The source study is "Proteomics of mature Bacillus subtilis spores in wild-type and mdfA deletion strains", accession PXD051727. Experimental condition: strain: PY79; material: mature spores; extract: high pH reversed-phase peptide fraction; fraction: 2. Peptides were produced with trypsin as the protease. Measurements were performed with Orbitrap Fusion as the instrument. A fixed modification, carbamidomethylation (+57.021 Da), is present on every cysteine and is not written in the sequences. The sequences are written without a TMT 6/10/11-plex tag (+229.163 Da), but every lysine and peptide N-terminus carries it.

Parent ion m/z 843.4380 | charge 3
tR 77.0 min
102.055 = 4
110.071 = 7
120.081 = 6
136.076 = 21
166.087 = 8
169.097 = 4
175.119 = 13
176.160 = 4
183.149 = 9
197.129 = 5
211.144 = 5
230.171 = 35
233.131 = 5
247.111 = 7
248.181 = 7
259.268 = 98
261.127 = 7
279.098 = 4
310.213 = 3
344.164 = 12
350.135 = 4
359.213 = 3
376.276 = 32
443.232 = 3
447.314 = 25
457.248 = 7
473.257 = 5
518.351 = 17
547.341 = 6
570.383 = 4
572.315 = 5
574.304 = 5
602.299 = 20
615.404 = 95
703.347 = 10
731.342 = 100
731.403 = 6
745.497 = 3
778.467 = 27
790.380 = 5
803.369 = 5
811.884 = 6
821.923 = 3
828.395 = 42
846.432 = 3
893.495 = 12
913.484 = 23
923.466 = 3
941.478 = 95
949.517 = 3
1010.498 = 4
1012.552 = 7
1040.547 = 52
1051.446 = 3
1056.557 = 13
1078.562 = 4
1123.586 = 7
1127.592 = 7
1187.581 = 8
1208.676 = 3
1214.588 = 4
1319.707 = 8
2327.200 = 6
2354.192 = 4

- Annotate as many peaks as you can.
  102.055 [E immonium]; 136.076 [Y immonium]; 169.097 [PA internal]; 183.149 [PI-CO internal]; 211.144 [PI internal]; 230.171 [cleaved tag]; 233.131 [M(+15.99)L-CO internal]; 247.111 [VM(+15.99) internal]; 261.127 [M(+15.99)L internal]; 279.098 [YD internal]; 310.213 [PIV internal]; 350.135 [AYD internal]; 359.213 [b1]; 376.276 [y1]; 447.314 [y2]; 457.248 [PIVM(+15.99) internal]; 473.257 [b2]; 518.351 [y3]; 574.304 [a3]; 602.299 [b3]; 615.404 [y4]; 703.347 [a4]; 731.342 [b4]; 778.467 [y5]; 828.395 [b5]; 893.495 [y6]; 913.484 [a6]; 923.466 [b6-H2O]; 941.478 [b6]; 1012.552 [a7]; 1040.547 [b7]; 1056.557 [y7]; 1123.586 [b8-CH4SO]; 1127.592 [y8]; 1187.581 [b8]

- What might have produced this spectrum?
  ENEEPIVM(+15.99)LTAYDYPAAK (near certain)

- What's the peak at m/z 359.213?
  The ion b1 accounts for m/z 359.213: the first residue (E), charge 1+.

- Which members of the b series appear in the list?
  b1, b2, b3, b4, b5, b6, b7 and b8.

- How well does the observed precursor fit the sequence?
  We calculate m/z 843.4380, so the error is 0.0 ppm.

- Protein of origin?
  3-methyl-2-oxobutanoate hydroxymethyltransferase (panB, A3F346), residues 12 to 29.